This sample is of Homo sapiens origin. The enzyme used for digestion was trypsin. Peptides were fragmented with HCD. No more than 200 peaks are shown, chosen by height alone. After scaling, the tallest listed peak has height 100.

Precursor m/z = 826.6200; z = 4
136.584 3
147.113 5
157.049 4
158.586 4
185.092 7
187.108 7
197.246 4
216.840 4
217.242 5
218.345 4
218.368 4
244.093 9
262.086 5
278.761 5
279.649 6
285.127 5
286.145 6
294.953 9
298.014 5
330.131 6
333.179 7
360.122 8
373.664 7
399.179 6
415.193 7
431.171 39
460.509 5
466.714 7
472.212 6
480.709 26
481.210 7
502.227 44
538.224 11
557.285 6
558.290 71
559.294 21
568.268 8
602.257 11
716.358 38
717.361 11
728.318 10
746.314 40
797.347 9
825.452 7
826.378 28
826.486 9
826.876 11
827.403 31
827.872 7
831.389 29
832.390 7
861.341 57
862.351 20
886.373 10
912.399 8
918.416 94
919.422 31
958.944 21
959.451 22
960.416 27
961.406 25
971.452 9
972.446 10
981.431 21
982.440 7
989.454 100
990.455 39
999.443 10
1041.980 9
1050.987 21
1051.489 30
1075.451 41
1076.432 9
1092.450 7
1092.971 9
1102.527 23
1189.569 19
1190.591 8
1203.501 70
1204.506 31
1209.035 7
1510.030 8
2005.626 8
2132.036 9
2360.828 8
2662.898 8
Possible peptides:
  REESPM(+15.99)DVDQPSPSAQDTQSIASDGTPQGEK, probability 0.99
Modified residues: oxidation on M6
Formula: C132H211N39O58S
Intensity explained: 75%
Backbone bonds with an ion: 17 of 30
Source protein: E3 ubiquitin-protein ligase HUWE1 (HUWE1, Q7Z6Z7)
Position in protein: 3805-3835
Protein's organism: Homo sapiens
Ion assignments: y1 at 147.113; SP internal at 185.092; DQ internal at 244.093; y5^2 at 279.649; DVD internal at 330.131; y3 at 333.179; PM(+15.99)D internal at 360.122; b6^2 at 373.664; b3 at 415.193; b7^2 at 431.171; b8^2 at 480.709; b8^2 isotope at 481.210; b4 at 502.227; b9^2 at 538.224; y5 at 558.290; y5 isotope at 559.294; b10^2 at 602.257; y7 at 716.358; y7 isotope at 717.361; b6 at 746.314; b7-64 at 797.347; y8 at 831.389; y8 isotope at 832.390; b7 at 861.341; b7 isotope at 862.351; y9 at 918.416; y9 isotope at 919.422; y19^2 at 958.944; y19^2 isotope at 959.451; b8 at 960.416; y10-18 at 971.452; y10 at 989.454; y10 isotope at 990.455; y21-18^2 at 1041.980; y21^2 at 1050.987; y21^2 isotope at 1051.489; b9 at 1075.451; b20-18^2 at 1092.450; b20-17^2 at 1092.971; y11 at 1102.527; y12 at 1189.569; b10 at 1203.501; b10 isotope at 1204.506